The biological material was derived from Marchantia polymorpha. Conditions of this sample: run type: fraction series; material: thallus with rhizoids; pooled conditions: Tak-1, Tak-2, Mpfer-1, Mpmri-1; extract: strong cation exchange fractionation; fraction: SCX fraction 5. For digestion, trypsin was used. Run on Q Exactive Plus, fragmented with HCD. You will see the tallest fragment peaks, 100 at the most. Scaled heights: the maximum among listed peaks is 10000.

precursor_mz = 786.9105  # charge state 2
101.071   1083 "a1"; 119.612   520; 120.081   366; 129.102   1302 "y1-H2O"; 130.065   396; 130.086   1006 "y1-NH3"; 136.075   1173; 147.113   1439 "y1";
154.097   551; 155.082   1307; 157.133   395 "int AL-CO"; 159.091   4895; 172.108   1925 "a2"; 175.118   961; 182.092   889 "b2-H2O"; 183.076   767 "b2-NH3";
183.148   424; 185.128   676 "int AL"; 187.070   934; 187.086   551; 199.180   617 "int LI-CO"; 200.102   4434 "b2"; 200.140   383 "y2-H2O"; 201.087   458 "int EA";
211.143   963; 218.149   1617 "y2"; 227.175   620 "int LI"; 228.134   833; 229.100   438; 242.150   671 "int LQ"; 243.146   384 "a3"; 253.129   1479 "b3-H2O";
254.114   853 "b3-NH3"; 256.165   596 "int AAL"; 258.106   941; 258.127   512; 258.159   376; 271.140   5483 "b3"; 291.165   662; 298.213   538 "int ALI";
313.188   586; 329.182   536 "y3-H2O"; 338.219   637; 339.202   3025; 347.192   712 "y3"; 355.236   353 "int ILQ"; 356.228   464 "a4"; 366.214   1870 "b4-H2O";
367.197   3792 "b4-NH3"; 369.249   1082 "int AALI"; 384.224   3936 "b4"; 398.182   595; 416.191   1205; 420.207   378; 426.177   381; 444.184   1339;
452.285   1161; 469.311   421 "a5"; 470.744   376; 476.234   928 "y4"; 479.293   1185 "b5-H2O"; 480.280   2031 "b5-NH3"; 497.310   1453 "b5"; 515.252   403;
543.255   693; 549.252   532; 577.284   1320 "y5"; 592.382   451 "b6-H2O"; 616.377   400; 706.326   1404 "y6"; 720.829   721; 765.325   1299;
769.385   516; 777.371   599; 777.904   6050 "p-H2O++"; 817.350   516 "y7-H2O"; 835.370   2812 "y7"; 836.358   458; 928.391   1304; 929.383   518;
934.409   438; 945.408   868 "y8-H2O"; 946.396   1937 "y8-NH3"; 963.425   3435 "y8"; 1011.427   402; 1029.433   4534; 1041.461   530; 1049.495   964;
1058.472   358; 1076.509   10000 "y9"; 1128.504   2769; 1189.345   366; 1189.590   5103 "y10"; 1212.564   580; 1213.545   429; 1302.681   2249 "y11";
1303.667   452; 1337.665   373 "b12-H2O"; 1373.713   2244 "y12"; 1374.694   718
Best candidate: QAALILQEETEEAK
Est. probability: 0.99
Mods: none
Molecular formula: C67H113N17O26
Error: +1.4 ppm
Probably co-isolated: ADAWVTYTDEESGK, charge 2, m/z 786.35; its peaks: b2 187.070, b3 258.106, y3 291.165, y4 420.207, b4 444.184, b5 543.255, y5 549.252, y7 765.325, y8 928.391, y9 1029.433, y10 1128.504